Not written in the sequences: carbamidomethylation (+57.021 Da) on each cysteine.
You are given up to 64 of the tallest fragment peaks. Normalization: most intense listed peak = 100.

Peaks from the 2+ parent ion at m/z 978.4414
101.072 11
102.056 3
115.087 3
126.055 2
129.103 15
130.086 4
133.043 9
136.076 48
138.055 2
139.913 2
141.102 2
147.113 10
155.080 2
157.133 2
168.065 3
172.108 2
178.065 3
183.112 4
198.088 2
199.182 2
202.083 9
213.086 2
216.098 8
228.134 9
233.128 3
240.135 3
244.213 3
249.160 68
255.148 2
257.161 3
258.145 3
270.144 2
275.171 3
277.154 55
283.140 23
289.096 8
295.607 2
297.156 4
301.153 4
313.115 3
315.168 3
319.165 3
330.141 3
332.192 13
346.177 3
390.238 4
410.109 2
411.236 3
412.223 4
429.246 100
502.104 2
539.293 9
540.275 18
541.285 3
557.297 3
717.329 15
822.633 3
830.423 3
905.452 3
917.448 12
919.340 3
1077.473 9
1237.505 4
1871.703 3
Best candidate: YLINSQCCSLCQPGQK
Est. probability: 0.99
Next best: n/a
Modifications: only the fixed ones | Precursor mass error: -0.9 ppm | Matched intensity: 84% | Protein: Tumor necrosis factor receptor superfamily member 5 (CD40, P25942) | Precursor neutral mass: 1954.868 Da
Ion assignments: 147.11 [y1], 275.17 [y2], 332.19 [y3], 429.25 [y4], 557.30 [y5], 717.33 [y6], 830.42 [y7], 917.45 [y8], 1077.47 [y9], 1237.51 [y10], 277.15 [b2], 390.24 [b3], 129.10 [y1-H2O], 130.09 [y1-NH3], 257.16 [y2-H2O], 258.15 [y2-NH3], 315.17 [y3-NH3], 411.24 [y4-H2O], 412.22 [y4-NH3], 540.28 [y5-NH3], 249.16 [a2], 155.08 [int PG], 198.09 [int SQ-H2O], 202.08 [int NS], 216.10 [int SQ], 228.13 [int IN], 283.14 [int QPG], 289.10 [int QC], 330.14 [int NSQ], 101.07 [Q immonium], 133.04 [C(cam) immonium], 136.08 [Y immonium]

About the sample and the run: Sample: Homo sapiens. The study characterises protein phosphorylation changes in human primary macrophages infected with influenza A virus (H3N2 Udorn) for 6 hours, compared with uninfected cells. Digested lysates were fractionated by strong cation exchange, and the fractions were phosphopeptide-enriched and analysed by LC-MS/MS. Sample details: material: primary macrophages; treatment: influenza A virus infection (H3N2 Udorn); time: 6 h; extract: phosphopeptide enrichment (iron affinity); method: Q Exactive positive DDA top10 HCD, 110 min gradient. Peptides were fragmented with HCD.